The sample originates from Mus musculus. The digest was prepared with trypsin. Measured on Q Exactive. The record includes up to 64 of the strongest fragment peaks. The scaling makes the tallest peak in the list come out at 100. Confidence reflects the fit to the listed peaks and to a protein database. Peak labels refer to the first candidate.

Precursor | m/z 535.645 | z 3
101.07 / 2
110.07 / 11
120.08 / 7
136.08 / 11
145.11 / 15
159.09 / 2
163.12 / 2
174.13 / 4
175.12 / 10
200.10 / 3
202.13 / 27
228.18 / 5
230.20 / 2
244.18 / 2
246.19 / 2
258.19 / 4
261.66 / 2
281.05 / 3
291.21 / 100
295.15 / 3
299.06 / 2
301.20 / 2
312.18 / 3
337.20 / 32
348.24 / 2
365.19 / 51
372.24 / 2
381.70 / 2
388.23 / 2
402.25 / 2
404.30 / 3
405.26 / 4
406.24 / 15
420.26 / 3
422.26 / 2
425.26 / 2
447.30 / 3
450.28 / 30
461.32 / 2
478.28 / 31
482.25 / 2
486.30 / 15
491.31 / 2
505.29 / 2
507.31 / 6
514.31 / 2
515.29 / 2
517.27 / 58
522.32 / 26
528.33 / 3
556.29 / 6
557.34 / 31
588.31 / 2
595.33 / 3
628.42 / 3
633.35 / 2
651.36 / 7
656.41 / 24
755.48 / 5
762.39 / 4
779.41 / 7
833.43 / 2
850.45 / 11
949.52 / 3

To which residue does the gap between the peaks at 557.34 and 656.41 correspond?
A residue mass of 99.07, that of valine (V), matches the observed gap of 99.07.

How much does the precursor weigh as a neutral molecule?
(m/z − 1.00728) × 3 = 1603.913 Da.

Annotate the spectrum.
[(175.12, "y1 +R"), (312.18, "y2 +H"), (425.26, "y3 +L"), (522.32, "y4 +P"), (261.66, "y4++"), (651.36, "y5 +E"), (779.41, "y6 +Q"), (850.45, "y7 +A"), (949.52, "y8 +V"), (258.19, "b1 +[+144.1021]-I"), (486.30, "b3 +LD"), (557.34, "b4 +A"), (656.41, "b5 +V"), (755.48, "b6 +V"), (295.15, "y2-NH3"), (505.29, "y4-NH3"), (633.35, "y5-H2O"), (762.39, "y6-NH3"), (833.43, "y7-NH3"), (230.20, "a1"), (628.42, "a5"), (101.07, "imm. Q"), (110.07, "imm. H"), (145.11, "intact tag")]

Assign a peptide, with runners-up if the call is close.
1. [+144.1021]-ILDAVVAQEPLHR, probability 0.99

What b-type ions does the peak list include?
b1, b3, b4, b5 and b6.

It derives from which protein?
116 kDa U5 small nuclear ribonucleoprotein component (Eftud2, O08810), residues 790 to 802.

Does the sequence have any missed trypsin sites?
Missed sites: 0.

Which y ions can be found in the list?
y1, y2, y3, y4, y5, y6, y7 and y8.